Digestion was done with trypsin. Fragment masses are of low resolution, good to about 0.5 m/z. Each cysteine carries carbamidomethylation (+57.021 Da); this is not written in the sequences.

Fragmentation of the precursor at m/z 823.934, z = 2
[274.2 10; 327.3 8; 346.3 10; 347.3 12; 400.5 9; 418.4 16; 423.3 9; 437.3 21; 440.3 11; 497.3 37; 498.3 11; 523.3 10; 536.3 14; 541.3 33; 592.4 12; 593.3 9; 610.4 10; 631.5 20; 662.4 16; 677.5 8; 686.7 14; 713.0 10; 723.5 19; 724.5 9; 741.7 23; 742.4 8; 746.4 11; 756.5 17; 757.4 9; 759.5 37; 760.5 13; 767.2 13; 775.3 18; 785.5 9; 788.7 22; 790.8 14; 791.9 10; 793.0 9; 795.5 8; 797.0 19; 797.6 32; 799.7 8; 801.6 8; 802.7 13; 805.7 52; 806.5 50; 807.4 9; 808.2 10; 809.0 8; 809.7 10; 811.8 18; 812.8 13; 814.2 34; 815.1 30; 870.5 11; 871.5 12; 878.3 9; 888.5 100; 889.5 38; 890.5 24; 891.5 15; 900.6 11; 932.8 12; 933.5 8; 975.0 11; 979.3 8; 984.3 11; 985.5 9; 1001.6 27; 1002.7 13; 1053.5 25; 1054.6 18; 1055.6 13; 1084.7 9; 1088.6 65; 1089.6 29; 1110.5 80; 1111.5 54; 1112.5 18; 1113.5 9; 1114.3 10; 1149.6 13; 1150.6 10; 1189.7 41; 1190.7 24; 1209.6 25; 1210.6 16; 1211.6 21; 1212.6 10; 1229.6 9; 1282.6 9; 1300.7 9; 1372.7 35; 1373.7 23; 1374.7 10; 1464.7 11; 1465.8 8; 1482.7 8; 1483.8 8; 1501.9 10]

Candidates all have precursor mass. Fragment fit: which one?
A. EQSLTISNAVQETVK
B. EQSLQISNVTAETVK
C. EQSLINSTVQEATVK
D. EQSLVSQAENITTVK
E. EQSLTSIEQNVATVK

Candidate E.

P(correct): 99%
Identified fragments: 327.3 (b(3)-H2O) | 347.3 (y(3)) | 418.4 (y(4)) | 440.3 (b(4)-H2O) | 541.3 (b(5)-H2O) | 631.5 (y(6)) | 759.5 (y(7)) | 760.5 (y(7) isotope) | 870.5 (y(8)-H2O or b(8)-H2O) | 871.5 (y(8)-NH3 or b(8)-NH3) | 888.5 (y(8)) | 889.5 (y(8) isotope) | 1001.6 (y(9)) | 1002.7 (y(9) isotope) | 1088.6 (y(10)) | 1089.6 (y(10) isotope) | 1189.7 (y(11)) | 1190.7 (y(11) isotope) | 1211.6 (b(11)-H2O) | 1229.6 (b(11)) | 1282.6 (b(12)-H2O) | 1300.7 (b(12)) | 1482.7 (b(14)-H2O) | 1483.8 (b(14)-NH3)